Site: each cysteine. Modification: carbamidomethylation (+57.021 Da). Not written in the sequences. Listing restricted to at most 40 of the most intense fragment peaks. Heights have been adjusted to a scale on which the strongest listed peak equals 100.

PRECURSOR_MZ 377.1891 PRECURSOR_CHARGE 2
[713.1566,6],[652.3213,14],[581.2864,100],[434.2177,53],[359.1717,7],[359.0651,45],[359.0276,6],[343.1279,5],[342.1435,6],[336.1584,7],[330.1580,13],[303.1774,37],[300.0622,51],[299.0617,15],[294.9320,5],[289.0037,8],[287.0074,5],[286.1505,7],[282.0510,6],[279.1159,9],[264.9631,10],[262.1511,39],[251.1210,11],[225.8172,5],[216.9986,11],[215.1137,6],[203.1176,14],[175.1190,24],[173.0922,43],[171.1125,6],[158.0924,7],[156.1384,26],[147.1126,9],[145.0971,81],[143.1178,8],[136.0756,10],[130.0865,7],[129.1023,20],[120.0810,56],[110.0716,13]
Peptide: TAFMAGR
Confidence: 0.99
Modifications: none; Chemical formula: C32H52N10O9S; Calculated mass: 752.3639 Da; Precursor error: -0.4 ppm; Explained intensity: 55%; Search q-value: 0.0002; Taxon: Phaffia rhodozyma; Measured neutral mass: 752.364 Da
Ions assigned: 120.08 = imm. F; 145.10 = a2; 158.09 = y1-NH3; 173.09 = b2; 175.12 = y1; 215.11 = y2-NH3; 251.12 = int. FM-CO; 279.12 = int. FM; 286.15 = y3-NH3; 303.18 = y3; 434.22 = y4; 581.29 = y5; 652.32 = y6

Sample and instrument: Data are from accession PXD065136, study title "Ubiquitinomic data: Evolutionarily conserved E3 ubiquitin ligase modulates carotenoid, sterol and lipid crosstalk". The sample was prepared from Phaffia rhodozyma. Sample details: strain: CBS 6938; genotype: wild type; material: cells; time: 12 h culture; extract: K-ε-GG ubiquitin remnant peptide enrichment. Digestion was done with trypsin. Spectra were recorded on Q Exactive HF-X using HCD fragmentation.